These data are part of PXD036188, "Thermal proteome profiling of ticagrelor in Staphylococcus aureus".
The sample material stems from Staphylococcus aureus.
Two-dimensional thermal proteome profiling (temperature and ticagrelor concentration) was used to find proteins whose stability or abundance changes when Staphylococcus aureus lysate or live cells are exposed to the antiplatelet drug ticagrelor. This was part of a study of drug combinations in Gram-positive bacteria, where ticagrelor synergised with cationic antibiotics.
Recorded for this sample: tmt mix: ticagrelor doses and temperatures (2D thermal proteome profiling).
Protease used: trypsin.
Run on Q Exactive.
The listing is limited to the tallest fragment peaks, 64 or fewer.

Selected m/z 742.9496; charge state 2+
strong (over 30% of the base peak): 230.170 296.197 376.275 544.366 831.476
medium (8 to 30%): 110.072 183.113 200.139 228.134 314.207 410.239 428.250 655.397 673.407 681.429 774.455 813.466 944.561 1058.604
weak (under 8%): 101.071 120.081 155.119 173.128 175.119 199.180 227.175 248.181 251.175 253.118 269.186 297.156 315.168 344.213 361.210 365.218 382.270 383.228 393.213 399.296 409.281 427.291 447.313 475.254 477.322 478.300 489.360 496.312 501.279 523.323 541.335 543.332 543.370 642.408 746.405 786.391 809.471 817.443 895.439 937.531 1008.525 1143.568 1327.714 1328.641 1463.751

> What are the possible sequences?
ISLLNIGTEPAK(tmt), 99%

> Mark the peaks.
a2 173.128 | b2-H2O 183.113 | internal LL-CO 199.180 | internal LN-CO 200.139 | internal LL 227.175 | internal LN 228.134 | tag ion 230.170 | b3-H2O 296.197 | b3 314.207 | y1 376.275 | a4 399.296 | b4-H2O 409.281 | b4 427.291 | internal SLLN 428.250 | y2 447.313 | b5-H2O 523.323 | b5 541.335 | y3 544.366 | y4-H2O 655.397 | y4 673.407 | y5 774.455 | y6-H2O 813.466 | y6 831.476 | y7 944.561 | y8 1058.604

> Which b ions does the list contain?
b3, b4 and b5.

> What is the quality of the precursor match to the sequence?
Since the calculated m/z is 742.9479, the error works out to +2.3 ppm.

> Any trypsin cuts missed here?
No.

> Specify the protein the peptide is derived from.
Phosphate acyltransferase (plsX, P65738), residues 170 to 181.